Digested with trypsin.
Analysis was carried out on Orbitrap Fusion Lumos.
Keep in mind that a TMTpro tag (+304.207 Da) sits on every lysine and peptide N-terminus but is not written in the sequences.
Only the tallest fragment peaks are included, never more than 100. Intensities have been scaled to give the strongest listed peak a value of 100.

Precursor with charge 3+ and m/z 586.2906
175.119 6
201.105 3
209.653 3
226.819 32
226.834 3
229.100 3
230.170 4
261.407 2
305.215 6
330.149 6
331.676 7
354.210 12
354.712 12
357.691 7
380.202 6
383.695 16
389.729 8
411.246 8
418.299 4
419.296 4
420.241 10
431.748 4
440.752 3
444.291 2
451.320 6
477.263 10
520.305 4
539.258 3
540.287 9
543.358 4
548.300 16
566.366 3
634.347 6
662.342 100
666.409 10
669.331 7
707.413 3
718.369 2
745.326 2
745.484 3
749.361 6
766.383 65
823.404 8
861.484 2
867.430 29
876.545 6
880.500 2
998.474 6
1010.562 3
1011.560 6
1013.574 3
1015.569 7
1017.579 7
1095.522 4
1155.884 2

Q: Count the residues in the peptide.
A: 13 residues.

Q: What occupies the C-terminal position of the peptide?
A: Arginine (R)

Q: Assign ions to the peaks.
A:
* 175.119 = y1 +R
* 411.246 = y3 +VH
* 540.287 = y4 +E
* 669.331 = y5 +E
* 766.383 = y6 +P
* 383.695 = y6++
* 867.430 = y7 +T
* 998.474 = y8 +M
* 1095.522 = y9 +P
* 420.241 = b1 +N(deam)
* 477.263 = b2 +G
* 548.300 = b3 +A
* 662.342 = b4 +N
* 749.361 = y6-NH3
* 539.258 = y9-H2O++
* 520.305 = a3
* 634.347 = a4
* 201.105 = internal PM-CO
* 229.100 = internal PM
* 330.149 = internal PMT
* 305.215 = cleaved tag

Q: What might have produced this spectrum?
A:
  N(deam)GANPMTPEEVHR (confidence 99%)